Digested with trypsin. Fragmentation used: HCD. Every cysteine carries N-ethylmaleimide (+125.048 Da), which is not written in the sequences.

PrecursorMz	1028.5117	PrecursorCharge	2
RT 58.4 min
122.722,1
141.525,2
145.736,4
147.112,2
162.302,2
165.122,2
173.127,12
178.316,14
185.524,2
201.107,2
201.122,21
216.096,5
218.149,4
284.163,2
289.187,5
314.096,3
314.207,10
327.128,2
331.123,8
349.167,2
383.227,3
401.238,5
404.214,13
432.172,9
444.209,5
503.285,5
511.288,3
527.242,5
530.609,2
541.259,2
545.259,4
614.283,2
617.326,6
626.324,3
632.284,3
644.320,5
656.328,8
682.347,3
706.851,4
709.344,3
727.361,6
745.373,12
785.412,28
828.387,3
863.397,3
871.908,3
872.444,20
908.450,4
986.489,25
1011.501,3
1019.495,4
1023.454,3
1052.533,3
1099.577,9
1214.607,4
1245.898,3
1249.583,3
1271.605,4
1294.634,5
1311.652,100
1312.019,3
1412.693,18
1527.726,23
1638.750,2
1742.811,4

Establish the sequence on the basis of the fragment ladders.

Precursor at m/z 1028.5117 and 2+, hence neutral mass 2055.009 Da.

y ions read from the C-terminal end; the starting point is water plus a proton (19.018):
y1 147.112: +128.094 = K
y2 218.149: +71.037 = A
y3 289.187: +71.038 = A
y4 404.214: +115.027 = D
y5 503.285: +99.071 = V
y6 617.326: +114.041 = N
y8 785.412: +168.086 = possibly A + P
y9 872.444: +87.032 = S
y10 986.489: +114.045 = N
y11 1099.577: +113.088 = L/I
y12 1214.607: +115.030 = D
y13 1311.652: +97.045 = P
y14 1412.693: +101.041 = T
y15 1527.726: +115.033 = D
y17 1742.811: +215.085 = possibly N + T, or Q + S
MH+ minus the last y ion: 313.21 = a gap, not read here

Series: b; read from: N-terminus; start: a proton (1.007):
b2 201.122: +200.115 = possibly L/I + S, or T + V
b3 314.207: +113.085 = L/I
b4 401.238: +87.031 = S
b6 644.320: +243.082 = possibly D + Q, or E + N, or G + W
b7 745.373: +101.053 = T
b? 1271.605: +526.232 = a gap, not read here

Across the two ladders, b 401.238 to the complement of y 1527.726: 128.06 = Q

Sequence with mass gaps: [gap 200.115]LSQDTPDLNS[gap 168.086]NVDAAK. Read L as L or I.

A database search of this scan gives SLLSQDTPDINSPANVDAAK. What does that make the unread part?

SL accounts for the 200.115 gap (calc. 200.116).
PA accounts for the 168.086 gap (calc. 168.090).
Calculated mass 2055.012 Da; observed 2055.009 Da.

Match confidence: firm
Marked peaks: {"147.112": "y1", "173.127": "a2", "201.122": "b2", "216.096": "internal-SQ", "218.149": "y2", "289.187": "y3", "314.207": "b3", "331.123": "internal-SQD", "383.227": "b4-H2O", "401.238": "b4", "404.214": "y4", "432.172": "internal-SQDT", "444.209": "internal-LSQD", "503.285": "y5", "511.288": "b5-H2O", "527.242": "internal-PDINS", "617.326": "y6", "644.320": "b6", "656.328": "y13(2+)", "706.851": "y14(2+)", "727.361": "b7-H2O", "745.373": "b7", "785.412": "y8", "828.387": "y16(2+)", "863.397": "y17-NH3(2+)", "871.908": "y17(2+)", "872.444": "y9", "986.489": "y10", "1019.495": "precursor-H2O(2+)", "1052.533": "b10-H2O", "1099.577": "y11", "1214.607": "y12", "1271.605": "b12", "1294.634": "y13-NH3", "1311.652": "y13", "1412.693": "y14", "1527.726": "y15", "1638.750": "y16-NH3", "1742.811": "y17"}